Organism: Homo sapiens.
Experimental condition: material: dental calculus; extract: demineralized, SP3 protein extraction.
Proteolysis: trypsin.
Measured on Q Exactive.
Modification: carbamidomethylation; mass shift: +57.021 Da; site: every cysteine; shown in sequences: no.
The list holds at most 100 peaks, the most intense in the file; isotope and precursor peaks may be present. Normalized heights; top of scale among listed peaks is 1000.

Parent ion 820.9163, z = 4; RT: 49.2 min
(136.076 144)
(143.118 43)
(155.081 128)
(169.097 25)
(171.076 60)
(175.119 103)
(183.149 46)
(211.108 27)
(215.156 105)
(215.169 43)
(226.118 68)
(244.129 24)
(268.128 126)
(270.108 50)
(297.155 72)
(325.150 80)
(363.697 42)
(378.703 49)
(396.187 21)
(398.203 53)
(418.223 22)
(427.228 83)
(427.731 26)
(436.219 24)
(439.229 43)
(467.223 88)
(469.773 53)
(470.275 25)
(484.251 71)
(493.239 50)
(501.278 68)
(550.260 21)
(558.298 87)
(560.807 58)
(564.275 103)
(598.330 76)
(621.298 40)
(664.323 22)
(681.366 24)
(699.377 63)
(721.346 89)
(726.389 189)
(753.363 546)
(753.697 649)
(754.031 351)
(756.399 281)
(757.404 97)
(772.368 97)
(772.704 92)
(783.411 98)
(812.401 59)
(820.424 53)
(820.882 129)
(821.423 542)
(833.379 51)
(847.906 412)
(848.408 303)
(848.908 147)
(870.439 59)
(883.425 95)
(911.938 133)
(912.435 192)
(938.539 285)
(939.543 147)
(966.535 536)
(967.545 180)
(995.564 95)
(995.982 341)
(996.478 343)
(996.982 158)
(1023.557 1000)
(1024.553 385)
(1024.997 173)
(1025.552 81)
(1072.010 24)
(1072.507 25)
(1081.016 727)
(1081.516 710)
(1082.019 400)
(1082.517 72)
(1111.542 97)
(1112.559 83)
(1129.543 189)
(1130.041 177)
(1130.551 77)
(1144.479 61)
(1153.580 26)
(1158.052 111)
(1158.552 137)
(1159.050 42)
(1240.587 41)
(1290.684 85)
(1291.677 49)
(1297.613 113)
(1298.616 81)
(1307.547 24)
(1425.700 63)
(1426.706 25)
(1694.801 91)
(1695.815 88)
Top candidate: DGVRGLTGPIGPP(ox)GPAGAPGDKGESGPSGPAGPTGAR (favoured, 75%); or anything else (outside chance, 25%)
Measured neutral mass: 3279.636 Da
Labelled peaks: 175.119: y1 | 501.278: y5 | 558.298: y6 | 726.389: y8 | 363.697: y8²⁺ | 783.411: y9 | 870.439: y10 | 484.251: y11²⁺ | 1111.542: y13 | 1240.587: y14 | 1297.613: y15 | 1425.700: y16 | 1694.801: y19 | 847.906: y19²⁺ | 883.425: y20²⁺ | 911.938: y21²⁺ | 995.982: y23²⁺ | 664.323: y23³⁺ | 1081.016: y25²⁺ | 1129.543: y26²⁺ | 753.363: y26³⁺ | 1158.052: y27²⁺ | 772.368: y27³⁺ | 598.330: b6 | 699.377: b7 | 756.399: b8 | 378.703: b8²⁺ | 427.228: b9²⁺ | 966.535: b10 | 1023.557: b11 | 560.807: b12²⁺ | 1290.684: b14 | 1072.010: y25-H2O²⁺ | 681.366: b7-H2O | 418.223: b9-H2O²⁺ | 244.129: a3 | 938.539: a10 | 995.564: a11 | 155.081: internal GP | 169.097: internal PA | 171.076: internal P(ox)G | 211.108: internal PP(ox) | 226.118: internal GPA | 268.128: internal GPP(ox) | 270.108: internal PGD | 297.155: internal PAGA | 325.150: internal GPP(ox)G | 396.187: internal P(ox)GPAG | 398.203: internal PGDK | 436.219: internal PP(ox)GPA | 467.223: internal P(ox)GPAGA | 493.239: internal PP(ox)GPAG | 427.731: b9²⁺ iso1 | 753.697: y26³⁺ iso1 | 754.031: y26³⁺ iso2 | 757.404: b8 iso1 | 772.704: y27³⁺ iso1 | 848.408: y19²⁺ iso1 | 848.908: y19²⁺ iso2 | 912.435: y21²⁺ iso1 | 939.543: a10 iso1 | 967.545: b10 iso1 | 996.478: y23²⁺ iso1 | 996.982: y23²⁺ iso2 | 1024.553: b11 iso1 | 1025.552: b11 iso2 | 1072.507: y25-H2O²⁺ iso1 | 1081.516: y25²⁺ iso1 | 1082.019: y25²⁺ iso2 | 1082.517: y25²⁺ iso3 | 1130.041: y26²⁺ iso1 | 1130.551: y26²⁺ iso2 | 1158.552: y27²⁺ iso1 | 1159.050: y27²⁺ iso2 | 1291.677: b14 iso1 | 1298.616: y15 iso1 | 1426.706: y16 iso1 | 1695.815: y19 iso1